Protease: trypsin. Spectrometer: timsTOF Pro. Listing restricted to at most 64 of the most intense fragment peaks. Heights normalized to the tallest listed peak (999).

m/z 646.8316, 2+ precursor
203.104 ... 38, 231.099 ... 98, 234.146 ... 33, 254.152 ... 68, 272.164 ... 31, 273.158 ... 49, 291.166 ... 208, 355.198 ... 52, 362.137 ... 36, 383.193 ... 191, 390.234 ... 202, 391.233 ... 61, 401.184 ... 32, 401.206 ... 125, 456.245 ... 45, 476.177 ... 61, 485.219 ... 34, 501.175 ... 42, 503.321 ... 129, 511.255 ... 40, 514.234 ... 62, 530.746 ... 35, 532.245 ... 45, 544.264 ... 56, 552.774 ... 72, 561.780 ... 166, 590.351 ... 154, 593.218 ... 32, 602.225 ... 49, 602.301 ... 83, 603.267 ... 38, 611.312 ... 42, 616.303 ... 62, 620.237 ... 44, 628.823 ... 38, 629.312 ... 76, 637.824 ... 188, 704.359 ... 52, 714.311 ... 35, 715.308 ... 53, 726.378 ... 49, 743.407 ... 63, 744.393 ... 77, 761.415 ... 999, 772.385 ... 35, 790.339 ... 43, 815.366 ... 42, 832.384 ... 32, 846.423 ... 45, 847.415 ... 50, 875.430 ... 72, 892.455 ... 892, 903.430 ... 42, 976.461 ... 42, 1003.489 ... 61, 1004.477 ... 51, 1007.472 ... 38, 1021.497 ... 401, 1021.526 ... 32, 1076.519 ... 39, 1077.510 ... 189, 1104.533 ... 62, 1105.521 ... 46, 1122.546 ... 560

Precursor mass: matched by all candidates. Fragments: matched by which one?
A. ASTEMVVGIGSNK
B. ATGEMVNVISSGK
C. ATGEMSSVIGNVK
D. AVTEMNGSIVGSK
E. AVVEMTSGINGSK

(D)

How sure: confident, 99%
Marked peaks: y2+ (234.146), y3+ (291.166), y4+ (390.234), y5+ (503.321), y6+ (590.351), y8+ (761.415), y9+ (892.455), y10+ (1021.497), y10++ (511.255), y11+ (1122.546), y11++ (561.780), y12++ (611.312), b3+ (272.164), b4+ (401.206), b5+ (532.245), b8+ (790.339), b9+ (903.430), y3-H2O+ (273.158), y8-H2O+ (743.407), y8-NH3+ (744.393), y9-NH3+ (875.430), y10-H2O+ (1003.489), y10-NH3+ (1004.477), y11-H2O+ (1104.533), y11-NH3+ (1105.521), y11-H2O++ (552.774), y12-H2O++ (602.301), b3-H2O+ (254.152), b4-H2O+ (383.193), b5-H2O+ (514.234), precursor-H2O++ (637.824), internal TE-CO (203.104), internal TE (231.099), internal TEM (362.137)